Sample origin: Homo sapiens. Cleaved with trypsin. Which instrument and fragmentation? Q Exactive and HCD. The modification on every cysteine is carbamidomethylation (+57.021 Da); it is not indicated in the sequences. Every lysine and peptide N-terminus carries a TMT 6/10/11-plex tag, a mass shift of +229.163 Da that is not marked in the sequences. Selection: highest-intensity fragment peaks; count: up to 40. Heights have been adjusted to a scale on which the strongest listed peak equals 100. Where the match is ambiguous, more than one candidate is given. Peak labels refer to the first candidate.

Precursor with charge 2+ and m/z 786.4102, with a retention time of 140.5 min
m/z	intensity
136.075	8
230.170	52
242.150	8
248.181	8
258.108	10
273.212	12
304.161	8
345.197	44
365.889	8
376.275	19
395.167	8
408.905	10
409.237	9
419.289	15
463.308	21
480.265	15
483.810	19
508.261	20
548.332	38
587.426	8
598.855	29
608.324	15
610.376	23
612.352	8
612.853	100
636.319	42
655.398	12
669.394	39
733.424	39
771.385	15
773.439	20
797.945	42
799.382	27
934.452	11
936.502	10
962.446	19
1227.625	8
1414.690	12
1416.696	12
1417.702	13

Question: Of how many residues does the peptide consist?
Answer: Residues: 8.

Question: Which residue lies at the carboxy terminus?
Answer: K (lysine).

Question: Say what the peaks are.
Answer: y1 +K = 376.275, y2 +S = 463.308, y3 +F = 610.376, y4 +Y = 773.439, y5 +Y = 936.502, y7 +YQ = 1227.625, b1 +D = 345.197, b2 +Y = 508.261, b3 +Q = 636.319, b4 +Y = 799.382, b5 +Y = 962.446, a2 = 480.265, a3 = 608.324, a4 = 771.385, a5 = 934.452, Imm-Y = 136.075, cleaved tag = 230.170

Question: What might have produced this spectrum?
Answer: DYQYYFSK (0.99)

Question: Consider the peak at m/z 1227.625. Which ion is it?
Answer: It is y7 at m/z 1227.625: the last 7 residues (YQYYFSK), charge 1+.

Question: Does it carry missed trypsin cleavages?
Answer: Missed sites: 0.

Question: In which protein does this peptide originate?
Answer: Macrophage mannose receptor 1 (MRC1, P22897), residues 809 to 816.